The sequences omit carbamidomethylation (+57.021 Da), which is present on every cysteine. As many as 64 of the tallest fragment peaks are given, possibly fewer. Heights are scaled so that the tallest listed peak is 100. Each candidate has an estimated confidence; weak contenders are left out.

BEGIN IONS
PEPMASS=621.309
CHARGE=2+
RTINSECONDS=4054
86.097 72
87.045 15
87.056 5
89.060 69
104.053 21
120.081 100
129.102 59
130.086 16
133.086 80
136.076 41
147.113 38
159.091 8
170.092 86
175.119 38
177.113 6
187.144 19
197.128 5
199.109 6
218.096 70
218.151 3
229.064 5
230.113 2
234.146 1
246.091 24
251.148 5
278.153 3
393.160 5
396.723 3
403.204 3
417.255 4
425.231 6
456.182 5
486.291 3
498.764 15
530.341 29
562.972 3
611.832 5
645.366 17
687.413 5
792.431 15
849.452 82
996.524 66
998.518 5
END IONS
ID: NMFGFDINKR - 99%
PTMs: none
Molecular formula: C55H84N16O15S
Calculated mass: 1240.6023 Da
Matched intensity: 54%
Assignments: 86.10 = L/I immonium; 87.06 = a1; 104.05 = M immonium; 120.08 = F immonium; 175.12 = y1; 218.10 = a2; 229.06 = b2-NH3; 246.09 = b2; 393.16 = b3; 396.72 = y6 2+; 417.26 = y3; 425.23 = y7 2+; 498.76 = y8 2+; 530.34 = y4; 645.37 = y5; 792.43 = y6; 849.45 = y7; 996.52 = y8

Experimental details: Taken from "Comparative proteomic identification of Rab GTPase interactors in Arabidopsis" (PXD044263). The sample derives from Arabidopsis thaliana. Experimental condition: strain: Col-0; material: roots; treatment: naphthyl acetic acid; dose: 5 µM; time: 3 days after treatment (17 days growth); medium: 0.3x Murashige and Skoog, 1% sucrose, liquid; extract: anti-GFP co-immunoprecipitation of crosslinked microsomes. Protein cleavage by trypsin. Spectra from Q Exactive.